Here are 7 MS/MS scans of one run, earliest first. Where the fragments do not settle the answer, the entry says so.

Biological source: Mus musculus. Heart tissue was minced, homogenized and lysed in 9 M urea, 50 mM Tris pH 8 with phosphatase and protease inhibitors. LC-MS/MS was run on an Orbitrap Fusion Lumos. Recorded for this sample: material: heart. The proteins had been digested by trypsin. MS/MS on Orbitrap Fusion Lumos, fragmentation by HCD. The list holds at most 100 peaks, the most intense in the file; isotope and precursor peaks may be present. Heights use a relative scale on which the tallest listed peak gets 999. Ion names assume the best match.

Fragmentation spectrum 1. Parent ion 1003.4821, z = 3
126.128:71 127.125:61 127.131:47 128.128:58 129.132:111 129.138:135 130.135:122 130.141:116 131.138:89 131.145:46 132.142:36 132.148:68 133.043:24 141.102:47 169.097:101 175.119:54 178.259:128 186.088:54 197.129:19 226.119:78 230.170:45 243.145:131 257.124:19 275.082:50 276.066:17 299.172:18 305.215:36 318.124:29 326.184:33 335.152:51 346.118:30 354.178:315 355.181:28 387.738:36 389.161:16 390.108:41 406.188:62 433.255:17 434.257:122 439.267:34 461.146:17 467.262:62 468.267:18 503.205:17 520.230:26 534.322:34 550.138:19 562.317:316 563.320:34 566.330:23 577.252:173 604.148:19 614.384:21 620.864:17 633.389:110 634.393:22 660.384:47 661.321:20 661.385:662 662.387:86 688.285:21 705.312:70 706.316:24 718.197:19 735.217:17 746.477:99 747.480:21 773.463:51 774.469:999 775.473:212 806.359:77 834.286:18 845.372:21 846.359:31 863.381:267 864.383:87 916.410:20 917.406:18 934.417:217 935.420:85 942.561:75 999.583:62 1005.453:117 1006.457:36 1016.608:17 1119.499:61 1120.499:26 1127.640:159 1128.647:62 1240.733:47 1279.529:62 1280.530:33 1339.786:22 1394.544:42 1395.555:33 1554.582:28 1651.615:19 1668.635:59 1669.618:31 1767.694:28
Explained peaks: 175.119 y1 +R, 335.152 y2 +C[Carbamidomethyl], 406.188 y3 +A, 520.230 y4 +N, 577.252 y5 +G, 705.312 y6 +Q, 806.359 y7 +T, 863.381 y8 +G, 934.417 y9 +A, 1005.453 y10 +A, 1119.499 y11 +N, 1279.529 y12 +C[Carbamidomethyl], 1394.544 y13 +D, 1554.582 y14 +C[Carbamidomethyl], 1668.635 y15 +N, 1767.694 y16 +V, 434.257 b1 +[TMTpro]-E, 562.317 b2 +Q, 661.385 b3 +V, 774.469 b4 +L, 942.561 b6 +PA, 999.583 b7 +G, 1127.640 b8 +Q, 1240.733 b9 +I, 1339.786 b10 +V, 318.124 y2-NH3, 389.161 y3-NH3, 503.205 y4-NH3, 688.285 y6-NH3, 845.372 y8-H2O, 846.359 y8-NH3, 916.410 y9-H2O, 1651.615 y15-NH3, 534.322 a2, 633.389 a3, 746.477 a4, 141.102 internal-PA-CO, 169.097 internal-PA, 186.088 internal-GQ, 226.119 internal-PAG, 257.124 internal-AGQ, 275.082 internal-NC[Carbamidomethyl], 276.066 internal-C[Carbamidomethyl]D, 299.172 internal-GQI, 346.118 internal-C[Carbamidomethyl]NA, 354.178 internal-PAGQ, 390.108 internal-NC[Carbamidomethyl]D, 461.146 internal-DC[Carbamidomethyl]NA, 467.262 internal-PAGQI, 550.138 internal-NC[Carbamidomethyl]DC[Carbamidomethyl], 566.330 internal-PAGQIV, 133.043 Imm-C(cam), 305.215 whole tag, 126.128 reporter ion, 127.125 reporter ion, 127.131 reporter ion, 128.128 reporter ion, 129.132 reporter ion, 129.138 reporter ion, 130.135 reporter ion, 130.141 reporter ion, 131.138 reporter ion, 131.145 reporter ion, 132.142 reporter ion, 132.148 reporter ion, 355.181 internal-PAGQ isotope, 468.267 internal-PAGQI isotope, 563.320 b2 isotope, 634.393 a3 isotope, 662.387 b3 isotope, 706.316 y6 isotope, 747.480 a4 isotope, 775.473 b4 isotope, 864.383 y8 isotope, 917.406 y9-H2O isotope, 935.420 y9 isotope, 1006.457 y10 isotope, 1120.499 y11 isotope, 1128.647 b8 isotope, 1280.530 y12 isotope, 1395.555 y13 isotope
Candidate peptides:
#1 [TMTpro]-EQVLPAGQIVNC[Carbamidomethyl]DC[Carbamidomethyl]NAAGTQGNAC[Carbamidomethyl]R picked at isotope +1 - 99%
Share of listed intensity explained: 91% | Taxon: Mus musculus

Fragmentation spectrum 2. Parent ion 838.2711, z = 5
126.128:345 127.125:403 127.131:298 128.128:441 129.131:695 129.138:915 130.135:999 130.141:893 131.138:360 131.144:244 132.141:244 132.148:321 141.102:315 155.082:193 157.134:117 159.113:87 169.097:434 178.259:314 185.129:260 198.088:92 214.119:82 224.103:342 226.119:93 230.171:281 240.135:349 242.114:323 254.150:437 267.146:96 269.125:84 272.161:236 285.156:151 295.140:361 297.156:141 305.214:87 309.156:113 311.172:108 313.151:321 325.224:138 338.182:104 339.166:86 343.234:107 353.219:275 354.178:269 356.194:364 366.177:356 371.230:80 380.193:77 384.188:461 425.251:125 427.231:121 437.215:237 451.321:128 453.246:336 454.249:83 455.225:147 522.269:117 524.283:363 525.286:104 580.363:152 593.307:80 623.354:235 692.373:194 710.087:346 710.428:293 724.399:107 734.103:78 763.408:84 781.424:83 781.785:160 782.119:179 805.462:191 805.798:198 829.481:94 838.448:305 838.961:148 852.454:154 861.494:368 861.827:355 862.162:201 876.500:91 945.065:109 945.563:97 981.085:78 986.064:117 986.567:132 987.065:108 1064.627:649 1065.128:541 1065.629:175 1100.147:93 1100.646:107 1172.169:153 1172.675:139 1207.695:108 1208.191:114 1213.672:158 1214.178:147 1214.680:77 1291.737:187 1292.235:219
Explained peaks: 451.321 y1 +K[TMTpro], 580.363 y2 +E, 945.065 y8++, 1064.627 y11++ +PAA, 710.087 y11+++, 1100.147 y12++ +A, 1172.169 y14++ +GS, 781.785 y14+++, 1207.695 y15++ +A, 805.462 y15+++, 1291.737 y17++ +PA, 861.494 y17+++, 185.129 b2 +LA, 272.161 b3 +S, 371.230 b4 +V, 724.399 b9, 254.150 b3-H2O, 353.219 b4-H2O, 876.500 b11-H2O, 157.134 a2, 343.234 a4, 214.119 internal-AAA, 224.103 internal-PGS-H2O, 226.119 internal-PAG, 240.135 internal-AAP, 242.114 internal-PGS, 285.156 internal-GGAV, 297.156 internal-AAPG, 311.172 internal-AAPA, 313.151 internal-APGS, 354.178 internal-PAGGA, 384.188 internal-PGSAA, 453.246 internal-PAGGAV, 455.225 internal-PAAGSA, 305.214 whole tag, 126.128 reporter ion, 127.125 reporter ion, 127.131 reporter ion, 128.128 reporter ion, 129.131 reporter ion, 129.138 reporter ion, 130.135 reporter ion, 130.141 reporter ion, 131.138 reporter ion, 131.144 reporter ion, 132.141 reporter ion, 132.148 reporter ion, 454.249 internal-PAGGAV isotope, 782.119 y14+++ isotope, 805.798 y15+++ isotope, 861.827 y17+++ isotope, 862.162 y17+++ 2nd isotope, 945.563 y8++ isotope, 1065.128 y11++ isotope, 1065.629 y11++ 2nd isotope, 1100.646 y12++ isotope, 1172.675 y14++ isotope, 1208.191 y15++ isotope, 1292.235 y17++ isotope
Candidate peptides:
#1 LASVPAGGAVAVSAAPGSAAPAAGSAPAAAEEK[TMTpro]K[TMTpro]DEK[TMTpro] - 90%
Share of listed intensity explained: 69%

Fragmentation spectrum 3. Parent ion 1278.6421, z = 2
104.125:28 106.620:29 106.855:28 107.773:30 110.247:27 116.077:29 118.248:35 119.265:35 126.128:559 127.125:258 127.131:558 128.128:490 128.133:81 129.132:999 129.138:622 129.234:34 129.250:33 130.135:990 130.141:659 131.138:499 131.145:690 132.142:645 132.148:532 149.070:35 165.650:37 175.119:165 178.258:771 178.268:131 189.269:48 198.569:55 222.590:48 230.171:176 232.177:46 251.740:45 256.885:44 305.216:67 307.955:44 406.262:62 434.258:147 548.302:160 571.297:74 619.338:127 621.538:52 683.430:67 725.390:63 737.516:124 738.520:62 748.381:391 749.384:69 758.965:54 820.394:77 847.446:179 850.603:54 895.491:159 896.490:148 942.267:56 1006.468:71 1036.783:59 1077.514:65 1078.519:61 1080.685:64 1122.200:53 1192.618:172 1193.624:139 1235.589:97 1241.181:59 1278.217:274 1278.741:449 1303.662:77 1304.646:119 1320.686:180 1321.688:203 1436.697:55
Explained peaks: 175.119 y1 +R, 725.390 y5, 895.491 y7 +GL, 1192.618 y10 +PAE, 1320.686 y11 +Q, 434.258 b1 +[TMTpro]-E, 548.302 b2 +N, 619.338 b3 +A, 748.381 b4 +E, 847.446 b5 +V, 1235.589 b8 +SWD, 571.297 y4-NH3, 1303.662 y11-NH3, 406.262 a1, 305.216 whole tag, 126.128 reporter ion, 127.125 reporter ion, 127.131 reporter ion, 128.128 reporter ion, 128.133 reporter ion, 129.132 reporter ion, 129.138 reporter ion, 130.135 reporter ion, 130.141 reporter ion, 131.138 reporter ion, 131.145 reporter ion, 132.142 reporter ion, 132.148 reporter ion, 749.384 b4 isotope, 896.490 y7 isotope, 1193.624 y10 isotope, 1321.688 y11 isotope
Candidate peptides:
#1 [TMTpro]-ENAEVSWDQPAEGLHNWIR picked at isotope +1 - 98%
Share of listed intensity explained: 74% | Taxon: Mus musculus

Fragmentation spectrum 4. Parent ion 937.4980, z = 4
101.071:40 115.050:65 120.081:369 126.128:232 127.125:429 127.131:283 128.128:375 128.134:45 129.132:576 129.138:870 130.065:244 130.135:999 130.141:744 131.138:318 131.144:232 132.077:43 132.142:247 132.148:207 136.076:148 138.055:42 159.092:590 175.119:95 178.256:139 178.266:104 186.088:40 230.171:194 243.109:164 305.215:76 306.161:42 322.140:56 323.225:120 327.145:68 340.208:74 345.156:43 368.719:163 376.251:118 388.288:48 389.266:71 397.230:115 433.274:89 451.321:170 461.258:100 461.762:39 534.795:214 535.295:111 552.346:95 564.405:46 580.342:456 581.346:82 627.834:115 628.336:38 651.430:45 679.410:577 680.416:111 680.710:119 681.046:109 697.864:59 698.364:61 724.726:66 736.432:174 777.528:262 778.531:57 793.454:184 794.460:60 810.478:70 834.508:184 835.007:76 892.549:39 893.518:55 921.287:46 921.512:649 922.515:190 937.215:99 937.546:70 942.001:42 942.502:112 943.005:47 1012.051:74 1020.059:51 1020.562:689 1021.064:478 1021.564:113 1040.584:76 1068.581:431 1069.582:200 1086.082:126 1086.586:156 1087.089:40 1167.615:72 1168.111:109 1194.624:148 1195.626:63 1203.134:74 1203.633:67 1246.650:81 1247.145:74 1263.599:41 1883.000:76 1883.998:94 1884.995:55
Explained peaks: 175.119 y1 +R, 777.528 y4 +AVK[TMTpro], 389.266 y4++, 892.549 y5 +D, 834.508 y9++, 1020.562 y12++ +PC[Carbamidomethyl]D, 680.710 y12+++, 1086.082 y13++ +M, 1167.615 y14++ +Y, 1203.134 y15++ +A, 1246.650 y16++ +S, 376.251 b1 +[TMTpro]-A, 433.274 b2 +G, 580.342 b3 +F, 679.410 b4 +V, 736.432 b5 +G, 793.454 b6 +G, 921.512 b7 +Q, 1068.581 b8 +F, 1012.051 y12-NH3++, 1194.624 y15-NH3++, 552.346 a3, 893.518 a7, 1040.584 a8, 115.050 internal-GG, 186.088 internal-GQ, 243.109 internal-QN, 322.140 internal-SAY, 327.145 internal-WSA-H2O, 345.156 internal-WSA, 101.071 Imm-Q, 120.081 Imm-F, 136.076 Imm-Y, 159.092 Imm-W, 305.215 whole tag, 126.128 reporter ion, 127.125 reporter ion, 127.131 reporter ion, 128.128 reporter ion, 128.134 reporter ion, 129.132 reporter ion, 129.138 reporter ion, 130.135 reporter ion, 130.141 reporter ion, 131.138 reporter ion, 131.144 reporter ion, 132.142 reporter ion, 132.148 reporter ion, 581.346 b3 isotope, 680.416 b4 isotope, 681.046 y12+++ isotope, 778.531 y4 isotope, 794.460 b6 isotope, 835.007 y9++ isotope, 922.515 b7 isotope, 1021.064 y12++ isotope, 1021.564 y12++ 2nd isotope, 1069.582 b8 isotope, 1086.586 y13++ isotope, 1087.089 y13++ 2nd isotope, 1168.111 y14++ isotope, 1203.633 y15++ isotope, 1247.145 y16++ isotope
Candidate peptides:
#1 [TMTpro]-AGFVGGQFWSAYMPC[Carbamidomethyl]DTQNK[TMTpro]DAVK[TMTpro]R picked at isotope +1 - 99%
Share of listed intensity explained: 81% | Taxon: Mus musculus

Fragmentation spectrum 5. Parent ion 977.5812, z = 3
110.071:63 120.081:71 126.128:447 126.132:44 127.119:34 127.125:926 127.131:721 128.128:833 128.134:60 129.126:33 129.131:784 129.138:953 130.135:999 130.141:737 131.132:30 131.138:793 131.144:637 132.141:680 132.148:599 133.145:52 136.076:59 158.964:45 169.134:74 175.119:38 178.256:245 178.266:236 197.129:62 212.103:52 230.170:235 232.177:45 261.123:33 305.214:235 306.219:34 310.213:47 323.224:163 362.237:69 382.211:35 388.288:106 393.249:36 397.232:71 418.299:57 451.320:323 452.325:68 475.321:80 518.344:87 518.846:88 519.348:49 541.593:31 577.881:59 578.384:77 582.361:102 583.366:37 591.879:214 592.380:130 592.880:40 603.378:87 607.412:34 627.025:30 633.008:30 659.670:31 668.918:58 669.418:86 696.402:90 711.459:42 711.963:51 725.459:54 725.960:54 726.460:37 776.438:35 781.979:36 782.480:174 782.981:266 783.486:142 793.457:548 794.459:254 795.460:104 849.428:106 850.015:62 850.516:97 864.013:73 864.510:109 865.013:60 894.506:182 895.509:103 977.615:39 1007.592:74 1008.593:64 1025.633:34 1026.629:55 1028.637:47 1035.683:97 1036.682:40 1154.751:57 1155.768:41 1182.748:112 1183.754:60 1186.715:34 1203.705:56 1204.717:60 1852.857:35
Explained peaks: 451.320 y1 +K[TMTpro], 582.361 y2 +M, 696.402 y3 +N, 793.457 y4 +P, 397.232 y4++, 894.506 y5 +T, 1007.592 y6 +L, 1203.705 y8 +PV, 362.237 b1 +[TMTpro]-G, 475.321 b2 +I, 603.378 b3 +Q, 1035.683 b4 +K[TMTpro], 518.344 b4++, 1182.748 b5 +F, 591.879 b5++, 668.918 b7++ +PG, 725.459 b8++ +I, 782.480 b9++ +N, 864.013 b10++ +Y, 776.438 y4-NH3, 1154.751 a5, 169.134 internal-PV-CO, 197.129 internal-PV, 212.103 internal-PN, 261.123 internal-YP, 310.213 internal-PVL, 382.211 internal-PGIN, 120.081 Imm-F, 136.076 Imm-Y, 305.214 whole tag, 126.128 reporter ion, 126.132 reporter ion, 127.119 reporter ion, 127.125 reporter ion, 127.131 reporter ion, 128.128 reporter ion, 128.134 reporter ion, 129.126 reporter ion, 129.131 reporter ion, 129.138 reporter ion, 130.135 reporter ion, 130.141 reporter ion, 131.132 reporter ion, 131.138 reporter ion, 131.144 reporter ion, 132.141 reporter ion, 132.148 reporter ion, 133.145 reporter ion, 306.219 whole tag isotope, 452.325 y1 isotope, 518.846 b4++ isotope, 519.348 b4++ 2nd isotope, 583.366 y2 isotope, 592.380 b5++ isotope, 592.880 b5++ 2nd isotope, 669.418 b7++ isotope, 725.960 b8++ isotope, 726.460 b8++ 2nd isotope, 782.981 b9++ isotope, 783.486 b9++ 2nd isotope, 794.459 y4 isotope, 795.460 y4 2nd isotope, 864.510 b10++ isotope, 865.013 b10++ 2nd isotope, 895.509 y5 isotope, 1008.593 y6 isotope, 1036.682 b4 isotope, 1183.754 b5 isotope, 1204.717 y8 isotope
Candidate peptides:
#1 [TMTpro]-GIQK[TMTpro]FPGINYPVLTPNMK[TMTpro] picked at isotope +1 - 98%
Share of listed intensity explained: 87% | Taxon: Mus musculus

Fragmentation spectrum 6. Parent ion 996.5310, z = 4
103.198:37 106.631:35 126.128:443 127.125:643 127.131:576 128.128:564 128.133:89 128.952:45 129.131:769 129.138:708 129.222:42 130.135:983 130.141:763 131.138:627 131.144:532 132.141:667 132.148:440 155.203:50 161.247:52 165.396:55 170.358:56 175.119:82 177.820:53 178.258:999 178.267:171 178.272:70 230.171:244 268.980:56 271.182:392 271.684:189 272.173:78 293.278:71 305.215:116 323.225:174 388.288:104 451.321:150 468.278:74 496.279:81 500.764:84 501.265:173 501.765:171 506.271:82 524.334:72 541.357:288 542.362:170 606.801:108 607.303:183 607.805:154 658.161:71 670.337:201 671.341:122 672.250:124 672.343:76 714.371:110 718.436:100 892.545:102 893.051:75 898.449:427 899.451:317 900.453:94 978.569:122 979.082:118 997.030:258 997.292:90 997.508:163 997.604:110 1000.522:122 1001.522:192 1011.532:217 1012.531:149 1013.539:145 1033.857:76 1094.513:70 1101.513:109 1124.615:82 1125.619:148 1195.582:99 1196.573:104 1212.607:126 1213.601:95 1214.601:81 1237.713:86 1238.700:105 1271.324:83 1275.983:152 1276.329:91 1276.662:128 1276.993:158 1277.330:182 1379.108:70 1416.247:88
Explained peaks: 175.119 y1 +R, 272.173 y2 +P, 541.357 y4 +IR, 271.182 y4++, 1000.522 y8, 500.764 y8++, 1212.607 y10 +PD, 606.801 y10++, 468.278 b1 +[TMTpro]-Y, 670.337 b3 +SD, 898.449 b5 +ID, 1011.532 b6 +I, 1124.615 b7 +I, 1237.713 b8 +L, 524.334 y4-NH3, 1195.582 y10-NH3, 672.250 internal-PDSEQD, 305.215 whole tag, 126.128 reporter ion, 127.125 reporter ion, 127.131 reporter ion, 128.128 reporter ion, 128.133 reporter ion, 129.131 reporter ion, 129.138 reporter ion, 130.135 reporter ion, 130.141 reporter ion, 131.138 reporter ion, 131.144 reporter ion, 132.141 reporter ion, 132.148 reporter ion, 271.684 y4++ isotope, 501.265 y8++ isotope, 501.765 y8++ 2nd isotope, 542.362 y4 isotope, 607.303 y10++ isotope, 607.805 y10++ 2nd isotope, 671.341 b3 isotope, 672.343 b3 2nd isotope, 899.451 b5 isotope, 900.453 b5 2nd isotope, 1001.522 y8 isotope, 1012.531 b6 isotope, 1013.539 b6 2nd isotope, 1125.619 b7 isotope, 1213.601 y10 isotope, 1214.601 y10 2nd isotope
Candidate peptides:
#1 [TMTpro]-YSDIDIILLK[TMTpro]GDVEEDETIPDSEQDIRPR picked at isotope +1 - 90%
Share of listed intensity explained: 71% | Taxon: Mus musculus

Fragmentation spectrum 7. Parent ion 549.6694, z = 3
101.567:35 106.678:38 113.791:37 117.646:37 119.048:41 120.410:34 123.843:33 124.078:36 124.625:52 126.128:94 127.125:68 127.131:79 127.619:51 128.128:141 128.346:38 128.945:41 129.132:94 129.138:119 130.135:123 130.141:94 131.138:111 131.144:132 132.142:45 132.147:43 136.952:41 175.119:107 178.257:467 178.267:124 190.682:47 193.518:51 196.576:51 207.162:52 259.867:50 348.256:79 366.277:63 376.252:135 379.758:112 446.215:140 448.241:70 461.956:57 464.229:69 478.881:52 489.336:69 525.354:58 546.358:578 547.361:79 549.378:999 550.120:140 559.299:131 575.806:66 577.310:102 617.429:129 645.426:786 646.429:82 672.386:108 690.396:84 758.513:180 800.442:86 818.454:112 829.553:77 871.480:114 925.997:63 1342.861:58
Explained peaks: 175.119 y1 +R, 464.229 y3 +W[Oxidation]S, 577.310 y4 +I, 690.396 y5 +L, 818.454 y6 +Q, 376.252 b1 +[TMTpro]-A, 489.336 b2 +L, 546.358 b3 +G, 645.426 b4 +V, 758.513 b5 +L, 829.553 b6 +A, 446.215 y3-H2O, 559.299 y4-H2O, 672.386 y5-H2O, 800.442 y6-H2O, 871.480 y7-H2O, 348.256 a1, 617.429 a4, 126.128 reporter ion, 127.125 reporter ion, 127.131 reporter ion, 128.128 reporter ion, 129.132 reporter ion, 129.138 reporter ion, 130.135 reporter ion, 130.141 reporter ion, 131.138 reporter ion, 131.144 reporter ion, 132.142 reporter ion, 132.147 reporter ion, 547.361 b3 isotope, 646.429 b4 isotope
Candidate peptides:
#1 [TMTpro]-ALGVLAQLIW[Oxidation]SR - 75%